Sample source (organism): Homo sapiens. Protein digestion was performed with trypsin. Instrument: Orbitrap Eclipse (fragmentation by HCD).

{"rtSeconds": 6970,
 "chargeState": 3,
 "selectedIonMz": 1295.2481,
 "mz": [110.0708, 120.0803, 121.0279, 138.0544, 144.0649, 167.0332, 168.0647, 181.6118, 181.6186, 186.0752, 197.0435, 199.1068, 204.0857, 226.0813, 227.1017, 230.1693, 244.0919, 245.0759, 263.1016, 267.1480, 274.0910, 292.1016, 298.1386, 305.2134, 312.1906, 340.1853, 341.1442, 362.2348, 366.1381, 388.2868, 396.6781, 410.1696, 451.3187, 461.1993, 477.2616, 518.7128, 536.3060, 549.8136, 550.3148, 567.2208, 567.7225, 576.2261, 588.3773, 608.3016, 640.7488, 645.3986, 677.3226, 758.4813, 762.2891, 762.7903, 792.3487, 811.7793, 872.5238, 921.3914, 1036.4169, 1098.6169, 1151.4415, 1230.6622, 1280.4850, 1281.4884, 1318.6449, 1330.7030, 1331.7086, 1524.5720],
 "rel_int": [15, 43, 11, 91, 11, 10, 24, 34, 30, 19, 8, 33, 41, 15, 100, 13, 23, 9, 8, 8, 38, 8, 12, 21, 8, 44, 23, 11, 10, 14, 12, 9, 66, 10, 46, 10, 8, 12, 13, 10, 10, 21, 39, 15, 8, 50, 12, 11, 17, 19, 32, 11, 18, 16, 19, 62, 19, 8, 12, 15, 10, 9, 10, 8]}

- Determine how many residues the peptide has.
  28 amino acid residues.

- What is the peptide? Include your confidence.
  * (+304.21)-GDMS(+79.97)DEDDENEFFDAPEIITMPENLGHK(+304.21), secure

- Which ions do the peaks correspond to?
  451.32 is y1 | 588.38 is y2 | 645.40 is y3 | 758.48 is y4 | 872.52 is y5 | 1098.62 is y7 | 549.81 is y7++ | 1330.70 is y9 | 362.23 is b1 | 477.26 is b2 | 608.30 is b3 | 677.32 is b4-H3PO4 | 792.35 is b5-H3PO4 | 921.39 is b6-H3PO4 | 1036.42 is b7-H3PO4 | 1151.44 is b8-H3PO4 | 1280.49 is b9-H3PO4 | 298.14 is int. APE | 340.19 is int. PEI | 341.14 is int. PEN | 410.17 is int. FFD | 110.07 is immonium H | 120.08 is immonium F | 305.21 is tag ion | 550.31 is y7++ 13C | 1281.49 is b9-H3PO4 13C | 1331.71 is y9 13C

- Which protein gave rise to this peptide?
  Oxysterol-binding protein 1 (OSBP, P22059), residues 348 to 375.

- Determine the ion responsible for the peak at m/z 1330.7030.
  m/z 1330.7030 represents y9, namely the last 9 residues (TMPENLGHK), charge 1+.